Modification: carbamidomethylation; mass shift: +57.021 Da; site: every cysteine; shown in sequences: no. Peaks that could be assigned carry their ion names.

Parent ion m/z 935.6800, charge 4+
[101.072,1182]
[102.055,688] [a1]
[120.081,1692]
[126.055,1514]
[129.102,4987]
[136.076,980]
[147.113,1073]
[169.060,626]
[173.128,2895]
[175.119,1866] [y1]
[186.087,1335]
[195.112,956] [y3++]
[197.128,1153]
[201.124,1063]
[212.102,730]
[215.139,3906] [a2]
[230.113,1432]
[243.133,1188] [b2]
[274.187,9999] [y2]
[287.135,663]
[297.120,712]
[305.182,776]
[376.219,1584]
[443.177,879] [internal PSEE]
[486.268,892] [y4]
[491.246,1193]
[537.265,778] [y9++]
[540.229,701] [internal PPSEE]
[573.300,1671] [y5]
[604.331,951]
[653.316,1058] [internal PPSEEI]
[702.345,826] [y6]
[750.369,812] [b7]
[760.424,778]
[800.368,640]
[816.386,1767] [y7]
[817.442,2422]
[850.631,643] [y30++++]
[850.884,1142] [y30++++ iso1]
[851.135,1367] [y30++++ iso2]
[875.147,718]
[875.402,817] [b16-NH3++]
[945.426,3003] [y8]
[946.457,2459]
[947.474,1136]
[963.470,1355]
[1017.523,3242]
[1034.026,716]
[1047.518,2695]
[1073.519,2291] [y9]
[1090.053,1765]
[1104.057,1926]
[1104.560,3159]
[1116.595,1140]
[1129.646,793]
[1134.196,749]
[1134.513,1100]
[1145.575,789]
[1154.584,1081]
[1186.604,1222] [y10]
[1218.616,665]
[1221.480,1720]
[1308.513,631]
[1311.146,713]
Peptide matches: {"ELPPPSEEIKTGEDEDEEDNDALLKENESPDVR at M+1": "80%", "ELPPPSEEIKTGEDEDEEDN[+0.9840]DALLKENESPDVR": "10%"}
A deamidated peptide is hard to tell from a heavier isotope of the unmodified one.
From protein: THO complex subunit 1 (THOC1, Q96FV9)
Protein positions: 532-564
Precursor neutral mass: 3738.691 Da (M+1 peak)

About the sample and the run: The sample under study is from Homo sapiens. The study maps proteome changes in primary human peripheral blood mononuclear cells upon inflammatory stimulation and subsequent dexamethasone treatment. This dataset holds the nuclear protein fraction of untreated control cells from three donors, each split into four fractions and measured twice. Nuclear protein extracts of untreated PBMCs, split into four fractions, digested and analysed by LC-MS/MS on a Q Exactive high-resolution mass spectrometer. Conditions of this sample: material: peripheral blood mononuclear cells; treatment: untreated control; extract: nuclear proteins; method: Q Exactive LC-MS/MS. Digestion of the proteins employed trypsin. The fragmentation method was HCD.